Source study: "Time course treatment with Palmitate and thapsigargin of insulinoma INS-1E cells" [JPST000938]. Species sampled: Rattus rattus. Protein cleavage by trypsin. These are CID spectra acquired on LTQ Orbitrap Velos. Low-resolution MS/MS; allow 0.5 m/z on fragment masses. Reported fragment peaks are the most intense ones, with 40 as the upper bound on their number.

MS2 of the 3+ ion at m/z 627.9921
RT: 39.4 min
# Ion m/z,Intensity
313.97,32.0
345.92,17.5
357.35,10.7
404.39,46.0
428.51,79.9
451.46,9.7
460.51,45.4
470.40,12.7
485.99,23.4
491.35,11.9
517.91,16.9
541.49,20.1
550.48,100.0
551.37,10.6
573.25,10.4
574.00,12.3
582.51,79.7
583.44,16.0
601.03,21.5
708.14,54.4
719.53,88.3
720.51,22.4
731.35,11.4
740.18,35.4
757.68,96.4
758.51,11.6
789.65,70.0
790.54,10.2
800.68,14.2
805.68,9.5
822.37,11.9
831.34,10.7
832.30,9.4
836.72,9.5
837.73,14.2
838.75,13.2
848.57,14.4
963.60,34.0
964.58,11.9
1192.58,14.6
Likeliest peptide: [+304.2054]-VSLDEDNDRLM[+15.9949]VR - 0.99
Calculated monoisotopic mass: 1880.9569 Da
Matched intensity: 39%
Measured neutral mass: 1880.954 Da
Stretches of unproven order: L3-D4, N7-D8, R9-R13
Peak annotations:
- y5^2 or y8^3, 345.92
- b1, 404.39
- y7-H2O^2, 451.46
- y7^2, 460.51
- b2, 491.35
- y8^2, 517.91
- y9^2, 582.51
- b4, 719.53
- b4+i, 720.51
- y12^2, 740.18
- b5, 848.57
- b6, 963.60
- b6+i, 964.58
- b8, 1192.58